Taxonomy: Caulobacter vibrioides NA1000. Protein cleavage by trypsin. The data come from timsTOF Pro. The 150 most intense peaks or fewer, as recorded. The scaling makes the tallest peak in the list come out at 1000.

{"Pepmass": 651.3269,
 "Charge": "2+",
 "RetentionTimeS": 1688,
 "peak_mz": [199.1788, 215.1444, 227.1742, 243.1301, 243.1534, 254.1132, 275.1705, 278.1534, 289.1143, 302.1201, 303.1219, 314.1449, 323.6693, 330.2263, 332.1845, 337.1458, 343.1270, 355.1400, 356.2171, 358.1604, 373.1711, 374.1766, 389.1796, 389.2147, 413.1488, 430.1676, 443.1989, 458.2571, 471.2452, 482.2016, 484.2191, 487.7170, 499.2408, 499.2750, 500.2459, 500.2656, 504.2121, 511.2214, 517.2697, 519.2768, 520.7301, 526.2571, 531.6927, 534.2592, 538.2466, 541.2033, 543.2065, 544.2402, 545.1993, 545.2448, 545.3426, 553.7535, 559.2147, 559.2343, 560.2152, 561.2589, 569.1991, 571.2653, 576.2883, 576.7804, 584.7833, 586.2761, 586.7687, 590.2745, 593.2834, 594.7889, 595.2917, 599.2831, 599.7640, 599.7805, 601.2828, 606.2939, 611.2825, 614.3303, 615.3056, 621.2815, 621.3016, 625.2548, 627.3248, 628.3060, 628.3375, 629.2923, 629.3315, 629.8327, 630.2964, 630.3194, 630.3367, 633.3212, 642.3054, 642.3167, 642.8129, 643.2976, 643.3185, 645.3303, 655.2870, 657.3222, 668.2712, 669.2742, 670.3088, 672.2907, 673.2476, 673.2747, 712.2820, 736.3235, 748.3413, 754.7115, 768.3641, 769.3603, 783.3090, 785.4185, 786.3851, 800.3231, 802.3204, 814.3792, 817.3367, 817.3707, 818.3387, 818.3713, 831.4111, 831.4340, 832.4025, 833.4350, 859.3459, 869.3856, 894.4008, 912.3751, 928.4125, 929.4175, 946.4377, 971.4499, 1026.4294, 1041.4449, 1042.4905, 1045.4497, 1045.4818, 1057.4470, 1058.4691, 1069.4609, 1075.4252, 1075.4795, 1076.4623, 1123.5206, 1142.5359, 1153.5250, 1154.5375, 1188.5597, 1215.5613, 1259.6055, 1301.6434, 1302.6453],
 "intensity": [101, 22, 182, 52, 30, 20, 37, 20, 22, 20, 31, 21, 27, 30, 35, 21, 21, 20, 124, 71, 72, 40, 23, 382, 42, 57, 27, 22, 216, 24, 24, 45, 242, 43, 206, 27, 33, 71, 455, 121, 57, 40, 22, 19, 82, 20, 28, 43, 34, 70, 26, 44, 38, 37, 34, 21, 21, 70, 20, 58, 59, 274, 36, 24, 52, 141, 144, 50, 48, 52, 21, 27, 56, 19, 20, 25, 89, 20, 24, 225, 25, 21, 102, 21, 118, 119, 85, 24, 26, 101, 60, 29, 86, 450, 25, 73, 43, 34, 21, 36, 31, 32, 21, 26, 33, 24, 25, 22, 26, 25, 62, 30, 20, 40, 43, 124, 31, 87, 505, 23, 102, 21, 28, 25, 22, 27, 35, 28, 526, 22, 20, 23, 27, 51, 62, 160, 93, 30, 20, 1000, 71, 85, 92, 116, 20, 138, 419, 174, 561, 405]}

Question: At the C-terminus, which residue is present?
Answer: That is lysine (K).

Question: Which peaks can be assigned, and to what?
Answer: a(2)+ at 199.1788; b(2)+ at 227.1742; y(2)+ at 275.1705; internal QQG at 314.1449; b(3)+ at 356.2171; internal LED at 358.1604; y(4)+ at 389.2147; b(4)+ at 471.2452; y(5)+ at 517.2697; y(9)++ at 538.2466; internal LEDW at 544.2402; internal EDWQ at 559.2147; y(10)-NH3++ at 586.2761; y(10)++ at 594.7889; y(10)++ iso1 at 595.2917; y(6)-NH3+ at 628.3060; a(5)+ at 629.3315; precursor-H2O++ at 642.3167; precursor-H2O++ iso1 at 642.8129; precursor-H2O++ iso2 at 643.3185; y(6)+ at 645.3303; b(5)+ at 657.3222; b(6)-NH3+ at 768.3641; b(6)-NH3+ iso1 at 769.3603; y(7)-NH3+ at 814.3792; y(7)+ at 831.4111; y(8)+ at 946.4377; y(9)+ at 1075.4795; y(10)+ at 1188.5597; precursor+ at 1301.6434; precursor+ iso1 at 1302.6453

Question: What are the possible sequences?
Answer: LLEDWQQGGQK (99%)

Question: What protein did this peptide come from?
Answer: DNA-directed RNA polymerase subunit beta (rpoB, B8GZW7), residues 1149 to 1159.